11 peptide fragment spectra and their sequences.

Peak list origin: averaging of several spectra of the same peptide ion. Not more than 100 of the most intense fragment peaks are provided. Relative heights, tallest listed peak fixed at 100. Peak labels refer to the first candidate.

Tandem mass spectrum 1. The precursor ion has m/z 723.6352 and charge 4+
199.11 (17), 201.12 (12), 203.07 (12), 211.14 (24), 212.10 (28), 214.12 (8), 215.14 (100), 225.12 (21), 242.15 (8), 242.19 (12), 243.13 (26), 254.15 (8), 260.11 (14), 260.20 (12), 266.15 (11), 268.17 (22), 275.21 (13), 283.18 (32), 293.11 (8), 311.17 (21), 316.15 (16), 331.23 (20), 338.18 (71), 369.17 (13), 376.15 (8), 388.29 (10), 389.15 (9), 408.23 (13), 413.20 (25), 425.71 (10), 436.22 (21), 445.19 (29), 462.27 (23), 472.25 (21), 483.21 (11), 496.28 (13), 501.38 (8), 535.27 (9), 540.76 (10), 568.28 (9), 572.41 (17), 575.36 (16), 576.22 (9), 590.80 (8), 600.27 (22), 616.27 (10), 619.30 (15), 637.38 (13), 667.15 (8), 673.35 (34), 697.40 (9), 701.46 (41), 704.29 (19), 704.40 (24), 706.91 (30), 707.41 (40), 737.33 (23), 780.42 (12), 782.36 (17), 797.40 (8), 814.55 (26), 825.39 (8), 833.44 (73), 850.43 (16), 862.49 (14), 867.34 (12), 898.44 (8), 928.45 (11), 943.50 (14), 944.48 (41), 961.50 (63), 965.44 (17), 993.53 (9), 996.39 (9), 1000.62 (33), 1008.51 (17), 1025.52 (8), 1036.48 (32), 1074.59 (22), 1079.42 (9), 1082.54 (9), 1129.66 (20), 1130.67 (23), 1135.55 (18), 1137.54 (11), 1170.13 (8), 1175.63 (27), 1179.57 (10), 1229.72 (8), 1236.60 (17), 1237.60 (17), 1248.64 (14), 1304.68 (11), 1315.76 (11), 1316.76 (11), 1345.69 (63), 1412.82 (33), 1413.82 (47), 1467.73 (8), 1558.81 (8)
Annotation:
y2 275.21
y3 388.29
y4 501.38
y5 572.41
y6 701.46
y7 814.55
y8 1000.62
y9 1129.66
y11 1315.76
y12 1412.82
y12²⁺ 706.91
y15²⁺ 862.49
y20²⁺ 1170.13
y20³⁺ 780.42
b2 243.13
b9 944.48
b2-H2O 225.12
b5-H2O 436.22
a2 215.14
internal GPG 212.10
internal PGV 254.15
internal IGP 268.17
internal GPGV 311.17
internal SVE 316.15
internal IHS 338.18
internal PSVE 413.20
y12²⁺ isotope 707.41
y9 isotope 1130.67
y11 isotope 1316.76
y12 isotope 1413.82
Peptide: EIGPGVYDIHSPN(deam)VPSVEWIEALLKK, very high, 99%
Bonds covered: 14 of 25

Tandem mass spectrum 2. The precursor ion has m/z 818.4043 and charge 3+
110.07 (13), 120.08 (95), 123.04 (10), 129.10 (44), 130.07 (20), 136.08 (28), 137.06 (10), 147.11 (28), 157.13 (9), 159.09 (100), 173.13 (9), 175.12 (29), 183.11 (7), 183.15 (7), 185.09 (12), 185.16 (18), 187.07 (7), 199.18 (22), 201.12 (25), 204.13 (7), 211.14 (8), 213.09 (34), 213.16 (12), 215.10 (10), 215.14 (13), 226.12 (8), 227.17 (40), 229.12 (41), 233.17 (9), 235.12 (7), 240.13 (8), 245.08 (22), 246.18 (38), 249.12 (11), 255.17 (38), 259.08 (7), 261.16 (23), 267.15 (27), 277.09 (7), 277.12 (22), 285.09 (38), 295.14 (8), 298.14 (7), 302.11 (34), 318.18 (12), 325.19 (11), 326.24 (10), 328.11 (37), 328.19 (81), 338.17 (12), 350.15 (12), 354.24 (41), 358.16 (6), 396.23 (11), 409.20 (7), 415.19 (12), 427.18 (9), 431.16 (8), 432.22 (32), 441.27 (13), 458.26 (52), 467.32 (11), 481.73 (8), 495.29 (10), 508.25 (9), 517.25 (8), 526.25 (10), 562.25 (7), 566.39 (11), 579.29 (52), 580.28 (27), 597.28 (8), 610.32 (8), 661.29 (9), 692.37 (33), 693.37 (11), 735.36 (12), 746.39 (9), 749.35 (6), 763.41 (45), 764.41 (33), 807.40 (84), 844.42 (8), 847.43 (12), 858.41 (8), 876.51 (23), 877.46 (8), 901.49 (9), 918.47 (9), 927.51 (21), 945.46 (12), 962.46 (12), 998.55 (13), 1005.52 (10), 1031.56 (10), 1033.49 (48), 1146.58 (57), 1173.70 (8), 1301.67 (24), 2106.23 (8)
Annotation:
y1 147.11
y2 204.13
y3 318.18
y5 580.28
y6 693.37
y7 764.41
y8 877.46
y13²⁺ 746.39
b2 213.09
b3 328.11
b4 427.18
b5 526.25
b6 597.28
b8 847.43
b9 962.46
b9²⁺ 481.73
b10 1033.49
b10²⁺ 517.25
b11 1146.58
y1-H2O 129.10
y4-H2O 415.19
y18-NH3²⁺ 1005.52
b5-H2O 508.25
b6-H2O 579.29
a2 185.09
internal DEL 358.16
internal WDE 431.16
imm H 110.07
imm F 120.08
imm W 159.09
Peptide: DPDVVAHIDAIWDELAIFN(deam)NGK, high, 85%; DPDVVAHIDAIWDELAIFNN(deam)GK, very low, 15%
Same sequence; the site is what is uncertain.
Bonds covered: 16 of 21

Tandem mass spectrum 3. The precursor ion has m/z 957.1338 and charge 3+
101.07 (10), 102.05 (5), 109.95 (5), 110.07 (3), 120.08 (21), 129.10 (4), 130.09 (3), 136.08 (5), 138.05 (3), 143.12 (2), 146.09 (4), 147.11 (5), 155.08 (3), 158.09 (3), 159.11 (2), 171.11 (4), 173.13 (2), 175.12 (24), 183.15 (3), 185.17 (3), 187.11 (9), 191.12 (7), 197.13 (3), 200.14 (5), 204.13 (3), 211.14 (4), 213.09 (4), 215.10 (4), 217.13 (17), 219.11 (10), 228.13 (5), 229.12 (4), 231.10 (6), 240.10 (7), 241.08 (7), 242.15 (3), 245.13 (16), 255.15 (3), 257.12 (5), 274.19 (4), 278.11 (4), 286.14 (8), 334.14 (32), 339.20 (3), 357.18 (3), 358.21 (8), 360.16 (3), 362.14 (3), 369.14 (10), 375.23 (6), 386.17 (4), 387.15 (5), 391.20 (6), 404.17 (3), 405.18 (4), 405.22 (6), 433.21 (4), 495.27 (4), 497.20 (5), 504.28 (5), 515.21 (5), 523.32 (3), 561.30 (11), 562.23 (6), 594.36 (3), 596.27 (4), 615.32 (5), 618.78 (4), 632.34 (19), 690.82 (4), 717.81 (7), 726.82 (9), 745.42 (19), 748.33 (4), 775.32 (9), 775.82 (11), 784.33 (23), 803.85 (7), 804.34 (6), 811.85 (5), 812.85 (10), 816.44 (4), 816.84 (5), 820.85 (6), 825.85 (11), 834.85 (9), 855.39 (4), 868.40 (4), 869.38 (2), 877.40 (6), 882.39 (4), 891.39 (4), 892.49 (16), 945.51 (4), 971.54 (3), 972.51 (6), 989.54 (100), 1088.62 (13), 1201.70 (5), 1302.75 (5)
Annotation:
y1 175.12
y2 274.19
y3 375.23
y4 504.28
y5 561.30
y6 632.34
y7 745.42
y8 892.49
y9 989.54
y9²⁺ 495.27
y10 1088.62
y11 1201.70
y12 1302.75
b3 387.15
b4 515.21
y1-NH3 158.09
y3-NH3 358.21
y6-NH3 615.32
y9-H2O 971.54
y9-NH3 972.51
b2-H2O 241.08
b3-H2O 369.14
b4-H2O 497.20
b5-H2O 596.27
a1 102.05
a2 231.10
internal VA-CO 143.12
internal VA 171.11
internal VP 197.13
internal QV-CO 200.14
internal PF-CO 217.13
internal QV 228.13
internal LAG 242.15
internal PF 245.13
internal QQ 257.12
internal EQQ 386.17
imm Q 101.07
imm F 120.08
Peptide: EEQQVAESIALTDDTLVPFLAGETVR + a potassium ion in place of a proton (+37.956 Da) (site open), very high, 99%

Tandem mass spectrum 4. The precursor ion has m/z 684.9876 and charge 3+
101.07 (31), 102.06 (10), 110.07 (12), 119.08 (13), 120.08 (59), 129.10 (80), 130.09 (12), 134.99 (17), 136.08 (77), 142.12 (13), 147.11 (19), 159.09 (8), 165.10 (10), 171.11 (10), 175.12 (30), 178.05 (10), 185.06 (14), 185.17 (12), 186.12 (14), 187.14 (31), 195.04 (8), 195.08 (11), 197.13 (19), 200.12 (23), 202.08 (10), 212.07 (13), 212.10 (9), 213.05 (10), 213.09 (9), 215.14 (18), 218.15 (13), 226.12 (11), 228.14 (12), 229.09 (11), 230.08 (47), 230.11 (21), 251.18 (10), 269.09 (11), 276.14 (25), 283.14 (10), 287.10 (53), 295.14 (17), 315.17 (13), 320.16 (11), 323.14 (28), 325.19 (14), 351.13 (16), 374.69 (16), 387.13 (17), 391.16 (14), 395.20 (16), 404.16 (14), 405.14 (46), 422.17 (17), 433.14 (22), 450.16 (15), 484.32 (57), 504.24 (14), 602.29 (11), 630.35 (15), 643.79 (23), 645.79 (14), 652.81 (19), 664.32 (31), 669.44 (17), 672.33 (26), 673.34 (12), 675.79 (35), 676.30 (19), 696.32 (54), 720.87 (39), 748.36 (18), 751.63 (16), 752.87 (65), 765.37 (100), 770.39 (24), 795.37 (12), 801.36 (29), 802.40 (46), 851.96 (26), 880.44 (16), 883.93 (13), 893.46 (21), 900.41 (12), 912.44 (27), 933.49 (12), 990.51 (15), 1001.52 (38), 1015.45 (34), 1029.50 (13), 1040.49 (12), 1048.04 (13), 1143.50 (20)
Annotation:
y1 175.12
y6 765.37
y7 893.46
y8 1040.49
y9²⁺ 602.29
y10²⁺ 652.81
y11²⁺ 696.32
y12²⁺ 752.87
y13²⁺ 802.40
y14²⁺ 883.93
y15²⁺ 912.44
b2 230.08
b3 287.10
b4 450.16
y11-CH4SO²⁺ 664.32
y12-CH4SO²⁺ 720.87
y13-CH4SO²⁺ 770.39
y15-CH4SO²⁺ 880.44
b2-H2O 212.07
b2-NH3 213.05
b3-H2O 269.09
b4-NH3 433.14
a2 202.08
a4 422.17
internal GYV 320.16
imm Y 136.08
imm W 159.09
Peptide: DNGYVLSTYM(ox)KPGYWSR, very high, 99%
Bonds covered: 11 of 16

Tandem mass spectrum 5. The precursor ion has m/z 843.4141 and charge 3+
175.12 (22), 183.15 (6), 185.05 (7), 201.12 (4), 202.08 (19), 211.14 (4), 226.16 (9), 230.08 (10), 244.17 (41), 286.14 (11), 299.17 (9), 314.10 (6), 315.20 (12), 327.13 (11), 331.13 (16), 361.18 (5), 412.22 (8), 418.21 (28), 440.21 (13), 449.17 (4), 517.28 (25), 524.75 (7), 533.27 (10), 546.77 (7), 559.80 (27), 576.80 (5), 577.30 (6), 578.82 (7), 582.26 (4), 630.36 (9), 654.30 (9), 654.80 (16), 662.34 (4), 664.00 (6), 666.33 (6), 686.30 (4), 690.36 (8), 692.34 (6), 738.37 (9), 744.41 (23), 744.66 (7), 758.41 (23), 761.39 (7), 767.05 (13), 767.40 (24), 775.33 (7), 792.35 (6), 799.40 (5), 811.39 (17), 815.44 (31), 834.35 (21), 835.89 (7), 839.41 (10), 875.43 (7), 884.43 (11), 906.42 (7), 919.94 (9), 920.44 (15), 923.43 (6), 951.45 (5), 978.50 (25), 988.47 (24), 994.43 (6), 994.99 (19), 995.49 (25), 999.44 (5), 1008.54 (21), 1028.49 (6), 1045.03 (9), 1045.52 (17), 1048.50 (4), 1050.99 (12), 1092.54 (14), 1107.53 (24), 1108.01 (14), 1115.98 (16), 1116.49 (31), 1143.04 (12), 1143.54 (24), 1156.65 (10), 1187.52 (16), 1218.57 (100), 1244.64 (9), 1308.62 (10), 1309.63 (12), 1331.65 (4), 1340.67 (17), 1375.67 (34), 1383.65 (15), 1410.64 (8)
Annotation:
y2 244.17
y3 315.20
y10²⁺ 559.80
y16²⁺ 884.43
y17²⁺ 919.94
y18²⁺ 988.47
y21³⁺ 767.05
b2 230.08
b3 327.13
b4 440.21
b6 690.36
b7 761.39
b13 1410.64
b19²⁺ 1050.99
b20²⁺ 1107.53
b21²⁺ 1143.04
y2-H2O 226.16
a2 202.08
a4 412.22
y21³⁺ isotope 767.40
y17²⁺ isotope 920.44
b20²⁺ isotope 1108.01
b21²⁺ isotope 1143.54
Peptide: DNPLLHAGHNEPDYRDNAAIAPK, very high, 99%
Bonds covered: 10 of 22

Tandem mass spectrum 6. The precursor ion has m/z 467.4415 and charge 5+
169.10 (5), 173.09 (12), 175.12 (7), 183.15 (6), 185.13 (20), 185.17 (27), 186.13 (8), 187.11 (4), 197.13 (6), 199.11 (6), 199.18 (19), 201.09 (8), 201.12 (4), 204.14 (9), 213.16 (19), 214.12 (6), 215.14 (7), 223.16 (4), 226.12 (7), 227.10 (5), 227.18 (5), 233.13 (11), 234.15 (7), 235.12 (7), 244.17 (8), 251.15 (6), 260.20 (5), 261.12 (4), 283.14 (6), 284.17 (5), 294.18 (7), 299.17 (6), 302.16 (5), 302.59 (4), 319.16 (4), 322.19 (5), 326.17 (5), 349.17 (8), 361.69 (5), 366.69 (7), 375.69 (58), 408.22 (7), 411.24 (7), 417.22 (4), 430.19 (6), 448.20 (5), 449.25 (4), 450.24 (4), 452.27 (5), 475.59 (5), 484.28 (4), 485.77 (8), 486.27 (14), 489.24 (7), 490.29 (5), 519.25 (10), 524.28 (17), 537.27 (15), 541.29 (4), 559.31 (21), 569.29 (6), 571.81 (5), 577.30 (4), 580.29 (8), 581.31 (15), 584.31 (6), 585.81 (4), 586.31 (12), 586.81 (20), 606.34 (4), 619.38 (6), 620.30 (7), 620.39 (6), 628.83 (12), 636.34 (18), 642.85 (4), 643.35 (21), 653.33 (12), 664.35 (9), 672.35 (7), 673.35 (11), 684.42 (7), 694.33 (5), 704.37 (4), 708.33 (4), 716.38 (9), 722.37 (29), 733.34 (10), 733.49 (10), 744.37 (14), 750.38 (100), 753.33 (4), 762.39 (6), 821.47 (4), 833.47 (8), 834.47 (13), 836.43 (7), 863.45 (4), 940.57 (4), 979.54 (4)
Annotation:
y2 260.20
y6 684.42
y7 821.47
y7²⁺ 411.24
y9 979.54
y9²⁺ 490.29
y10²⁺ 571.81
y11²⁺ 628.83
y12²⁺ 664.35
y13³⁺ 475.59
b6 762.39
y13-NH3²⁺ 704.37
b4-H2O 452.27
b5-H2O 581.31
b6-H2O 744.37
a2 215.14
Peptide: EIAREYFPANYSAHGRPNIK, high, 90%
Bonds covered: 9 of 19

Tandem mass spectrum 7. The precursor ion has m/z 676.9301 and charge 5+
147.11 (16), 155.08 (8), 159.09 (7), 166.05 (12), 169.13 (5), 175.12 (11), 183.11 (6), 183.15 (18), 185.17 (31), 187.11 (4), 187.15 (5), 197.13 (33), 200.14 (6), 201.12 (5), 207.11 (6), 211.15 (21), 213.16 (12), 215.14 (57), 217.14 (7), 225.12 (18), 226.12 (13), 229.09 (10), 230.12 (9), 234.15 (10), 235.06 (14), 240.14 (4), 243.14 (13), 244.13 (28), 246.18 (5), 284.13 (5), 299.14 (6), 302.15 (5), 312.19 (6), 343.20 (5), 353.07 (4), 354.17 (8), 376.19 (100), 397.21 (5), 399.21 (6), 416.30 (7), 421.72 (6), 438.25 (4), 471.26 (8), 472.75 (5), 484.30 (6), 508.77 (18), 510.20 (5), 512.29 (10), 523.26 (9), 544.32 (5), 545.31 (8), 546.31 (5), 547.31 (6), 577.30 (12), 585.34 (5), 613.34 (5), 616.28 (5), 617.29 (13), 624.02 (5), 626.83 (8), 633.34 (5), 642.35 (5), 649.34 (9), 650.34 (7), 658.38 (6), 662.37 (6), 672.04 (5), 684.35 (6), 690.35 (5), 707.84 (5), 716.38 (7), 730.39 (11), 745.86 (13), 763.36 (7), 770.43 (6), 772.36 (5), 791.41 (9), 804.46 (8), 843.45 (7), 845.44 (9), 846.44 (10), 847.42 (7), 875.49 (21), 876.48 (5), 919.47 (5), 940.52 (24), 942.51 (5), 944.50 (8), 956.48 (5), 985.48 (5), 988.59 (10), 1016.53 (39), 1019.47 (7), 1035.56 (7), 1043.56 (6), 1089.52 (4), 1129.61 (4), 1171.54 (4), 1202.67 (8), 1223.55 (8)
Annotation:
y1 175.12
y3 416.30
y5 662.37
y6 791.41
y7 919.47
y8 1016.53
y8²⁺ 508.77
y9 1129.61
y18²⁺ 1035.56
b2 243.14
b19²⁺ 1019.47
y3-NH3²⁺ 200.14
b2-H2O 225.12
a2 215.14
internal PAD 284.13
Peptide: ELGGN(deam)YYSDPDVPPRAHPADVLPQEMDKLR, high, 90%
Bonds covered: 10 of 29

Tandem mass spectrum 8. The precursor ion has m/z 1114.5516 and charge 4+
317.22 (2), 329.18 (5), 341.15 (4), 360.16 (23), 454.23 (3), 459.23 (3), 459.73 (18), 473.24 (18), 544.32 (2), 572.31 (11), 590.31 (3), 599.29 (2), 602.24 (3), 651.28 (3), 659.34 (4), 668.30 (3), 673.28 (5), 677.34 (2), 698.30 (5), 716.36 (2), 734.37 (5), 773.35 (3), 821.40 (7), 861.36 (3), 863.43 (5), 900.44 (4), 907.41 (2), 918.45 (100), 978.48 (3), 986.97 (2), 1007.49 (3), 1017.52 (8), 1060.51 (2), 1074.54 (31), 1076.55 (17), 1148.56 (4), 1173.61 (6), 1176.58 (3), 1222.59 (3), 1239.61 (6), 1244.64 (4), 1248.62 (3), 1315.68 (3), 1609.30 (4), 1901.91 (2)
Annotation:
y3 317.22
y6 590.31
y7 677.34
y8 734.37
y9 821.40
y10 918.45
y10²⁺ 459.73
y11 1017.52
y12 1074.54
y13 1173.61
y14 1244.64
y15 1315.68
b3 360.16
b4 473.24
b5 572.31
b6 659.34
b7 716.36
b8 863.43
b10 1076.55
b11 1239.61
y10-H2O 900.44
b11-NH3 1222.59
a5 544.32
internal PNE 341.15
internal PNEI 454.23
internal PNEIED 698.30
Peptide: DMILVSGFNVYPNEIEDVVMQHPGVQEVAAVGVPSGSSGEAVK, high, 90%
Bonds covered: 19 of 42

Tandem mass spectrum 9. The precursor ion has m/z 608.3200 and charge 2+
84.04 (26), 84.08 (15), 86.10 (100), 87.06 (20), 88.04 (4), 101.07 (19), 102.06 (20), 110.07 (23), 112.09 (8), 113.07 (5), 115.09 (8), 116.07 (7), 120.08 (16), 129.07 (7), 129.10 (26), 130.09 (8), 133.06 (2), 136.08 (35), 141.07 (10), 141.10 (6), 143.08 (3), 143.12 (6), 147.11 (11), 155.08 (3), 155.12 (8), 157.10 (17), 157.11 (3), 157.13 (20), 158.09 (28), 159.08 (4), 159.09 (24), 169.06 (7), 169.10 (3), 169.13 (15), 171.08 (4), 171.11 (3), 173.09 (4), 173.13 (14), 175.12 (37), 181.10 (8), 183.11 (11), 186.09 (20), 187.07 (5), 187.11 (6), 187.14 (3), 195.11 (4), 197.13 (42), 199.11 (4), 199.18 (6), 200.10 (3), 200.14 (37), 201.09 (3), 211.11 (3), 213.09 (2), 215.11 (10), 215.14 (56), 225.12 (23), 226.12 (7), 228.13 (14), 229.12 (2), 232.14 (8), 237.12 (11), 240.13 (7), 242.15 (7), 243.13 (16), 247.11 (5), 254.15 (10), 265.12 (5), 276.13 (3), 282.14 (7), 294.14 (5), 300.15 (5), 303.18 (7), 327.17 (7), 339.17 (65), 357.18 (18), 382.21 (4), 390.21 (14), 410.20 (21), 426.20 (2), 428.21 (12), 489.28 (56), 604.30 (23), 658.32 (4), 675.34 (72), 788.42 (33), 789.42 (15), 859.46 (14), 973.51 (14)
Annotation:
y1 175.12
y2 232.14
y3 303.18
y4 390.21
y5 489.28
y6 604.30
y7 675.34
y8 788.42
y9 859.46
y10 973.51
b2 243.13
b3 357.18
b4 428.21
y1-H2O 157.11
y1-NH3 158.09
y2-NH3 215.11
y6-NH3²⁺ 294.14
y7-NH3 658.32
b2-H2O 225.12
b3-H2O 339.17
b4-H2O 410.20
a1 102.06
a2 215.14
internal AG-CO 101.07
internal AG 129.07
internal SA-H2O 141.07
internal SA 159.08
internal VS-H2O 169.10
internal NA 186.09
internal AD 187.07
internal VS 187.11
internal LN-CO 200.14
internal LN 228.13
internal IAD 300.15
imm E-H2O 84.04
imm L/I 86.10
imm N 87.06
imm D 88.04
imm R-NH3 112.09
y8 isotope 789.42
Peptide: ELNAIADVSAGR, very high, 99%
Bonds covered: 10 of 11

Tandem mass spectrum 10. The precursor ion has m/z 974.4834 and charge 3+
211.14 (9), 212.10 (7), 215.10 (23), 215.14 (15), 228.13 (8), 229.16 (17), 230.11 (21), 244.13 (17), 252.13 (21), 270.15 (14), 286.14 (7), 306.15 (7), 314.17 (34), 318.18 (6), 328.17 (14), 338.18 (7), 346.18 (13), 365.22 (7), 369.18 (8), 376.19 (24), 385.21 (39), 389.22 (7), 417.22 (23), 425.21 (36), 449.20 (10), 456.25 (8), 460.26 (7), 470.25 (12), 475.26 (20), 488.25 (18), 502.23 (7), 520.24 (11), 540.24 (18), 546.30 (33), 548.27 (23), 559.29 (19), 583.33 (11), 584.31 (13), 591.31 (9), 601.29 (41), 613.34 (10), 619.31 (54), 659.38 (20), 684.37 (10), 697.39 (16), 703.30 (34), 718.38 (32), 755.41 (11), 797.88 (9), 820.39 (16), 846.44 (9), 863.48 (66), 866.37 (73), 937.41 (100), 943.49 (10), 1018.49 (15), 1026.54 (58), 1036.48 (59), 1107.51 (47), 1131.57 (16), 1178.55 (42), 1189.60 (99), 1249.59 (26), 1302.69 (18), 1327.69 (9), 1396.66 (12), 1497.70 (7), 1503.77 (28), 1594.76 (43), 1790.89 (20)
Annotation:
y2 338.18
y3 425.21
y4 540.24
y5 703.30
y6 866.37
y7 937.41
y8 1036.48
y9 1107.51
y10 1178.55
y11 1249.59
y12 1396.66
y13 1497.70
y14 1594.76
y14²⁺ 797.88
y16 1790.89
b2 215.10
b3 314.17
b4 385.21
b5 548.27
b6 619.31
b7 718.38
b8 846.44
b10 1018.49
b11 1131.57
b13 1327.69
a6 591.31
internal IP 211.14
internal VQ 228.13
internal N(deam)GI 286.14
internal AYA 306.15
internal PTF-H2O 328.17
internal PTF 346.18
internal PTFA 417.22
internal PTFAA 488.25
internal PTFAAA 559.29
internal PVPTFA 613.34
Peptide: DVVAYAVQN(deam)GIPVPTFAAAVAYYDSYR, very high, 99%
Bonds covered: 22 of 26

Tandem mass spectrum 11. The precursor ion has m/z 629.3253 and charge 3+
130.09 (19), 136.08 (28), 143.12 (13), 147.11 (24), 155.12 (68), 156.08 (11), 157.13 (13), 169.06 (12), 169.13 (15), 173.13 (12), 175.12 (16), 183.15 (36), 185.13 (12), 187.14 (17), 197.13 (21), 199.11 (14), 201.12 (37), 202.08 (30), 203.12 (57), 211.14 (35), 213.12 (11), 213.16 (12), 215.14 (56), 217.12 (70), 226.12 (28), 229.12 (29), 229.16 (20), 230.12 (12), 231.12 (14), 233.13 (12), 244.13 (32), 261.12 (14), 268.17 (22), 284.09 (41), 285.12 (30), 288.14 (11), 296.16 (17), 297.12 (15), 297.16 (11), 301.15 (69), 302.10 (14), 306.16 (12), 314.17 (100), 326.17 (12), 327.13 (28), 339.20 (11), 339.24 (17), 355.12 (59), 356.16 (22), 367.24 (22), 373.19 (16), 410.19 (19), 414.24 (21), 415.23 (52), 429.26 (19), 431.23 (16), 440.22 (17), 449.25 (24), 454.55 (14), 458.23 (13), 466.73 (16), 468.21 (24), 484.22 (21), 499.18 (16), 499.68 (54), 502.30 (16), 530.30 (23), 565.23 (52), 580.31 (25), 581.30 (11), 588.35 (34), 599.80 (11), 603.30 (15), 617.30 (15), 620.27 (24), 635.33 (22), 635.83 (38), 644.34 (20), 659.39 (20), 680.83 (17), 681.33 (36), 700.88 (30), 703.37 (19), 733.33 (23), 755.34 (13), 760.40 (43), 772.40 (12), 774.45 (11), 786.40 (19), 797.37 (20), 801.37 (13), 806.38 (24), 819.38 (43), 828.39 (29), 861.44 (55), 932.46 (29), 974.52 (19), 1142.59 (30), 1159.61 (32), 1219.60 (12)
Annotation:
y1 147.11
y5 588.35
y6 703.37
y7 760.40
y8 861.44
y8²⁺ 431.23
y9 974.52
y12 1159.61
y12²⁺ 580.31
y13²⁺ 644.34
y14²⁺ 700.88
b3 302.10
y1-NH3 130.09
y13-H2O²⁺ 635.33
y13-NH3²⁺ 635.83
b2-H2O 169.06
b3-H2O 284.09
b4-H2O 355.12
b5-H2O 468.21
b6-H2O 581.30
Peptide: EGDALLQGGALTGN(deam)GRVEK, very high, 99%
Bonds covered: 10 of 18

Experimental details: The sample was sourced from Escherichia coli. Fragmentation method: HCD.